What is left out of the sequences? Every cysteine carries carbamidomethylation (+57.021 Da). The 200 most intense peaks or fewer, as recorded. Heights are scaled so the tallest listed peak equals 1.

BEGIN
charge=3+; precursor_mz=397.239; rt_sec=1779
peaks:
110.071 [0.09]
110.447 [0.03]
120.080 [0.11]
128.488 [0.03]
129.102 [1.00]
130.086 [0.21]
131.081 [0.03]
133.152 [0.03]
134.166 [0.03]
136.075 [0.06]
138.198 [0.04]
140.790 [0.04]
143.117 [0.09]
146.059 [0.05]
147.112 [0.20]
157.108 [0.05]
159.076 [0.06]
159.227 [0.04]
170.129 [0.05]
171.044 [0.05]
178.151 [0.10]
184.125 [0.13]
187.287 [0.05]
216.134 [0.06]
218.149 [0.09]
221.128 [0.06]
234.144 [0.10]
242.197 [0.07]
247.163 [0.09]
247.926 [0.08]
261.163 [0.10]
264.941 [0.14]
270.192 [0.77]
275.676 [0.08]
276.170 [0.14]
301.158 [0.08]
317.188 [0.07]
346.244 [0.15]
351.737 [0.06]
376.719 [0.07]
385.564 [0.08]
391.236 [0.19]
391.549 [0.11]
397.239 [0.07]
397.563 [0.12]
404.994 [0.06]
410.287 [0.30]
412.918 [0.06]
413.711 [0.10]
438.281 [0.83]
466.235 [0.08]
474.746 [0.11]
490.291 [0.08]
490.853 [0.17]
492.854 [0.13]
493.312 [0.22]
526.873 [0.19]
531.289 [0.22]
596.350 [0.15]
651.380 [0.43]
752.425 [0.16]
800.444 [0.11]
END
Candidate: RLPATGTFKAK
Est. probability: 0.99
Modifications: none
Chemical formula: C54H92N16O14
Cleavages seen: 9 of 10
Source protein: Period circadian protein homolog 1 (PER1, O15534)
Interpreted peaks:
129.102: y1-H2O
438.281: b4
270.192: b2
651.380: y6
410.287: a4
493.312: y4
130.086: y1-NH3
147.112: y1
391.236: p-H2O^3
752.425: y7
346.244: y3
596.350: b6
276.170: FK internal
184.125: b3^2
120.080: imm(F)
261.163: b5-H2O^2
218.149: y2
247.163: y4^2
376.719: y7^2
317.188: y6-H2O^2
397.239: p^3
242.197: a2
159.076: TG internal
131.081: TG-CO internal

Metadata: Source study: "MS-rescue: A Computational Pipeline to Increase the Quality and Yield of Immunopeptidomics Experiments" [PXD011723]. Taxonomy: Homo sapiens. The analysis was done without digesting the sample with a protease. The peptides were measured on Orbitrap Fusion Lumos.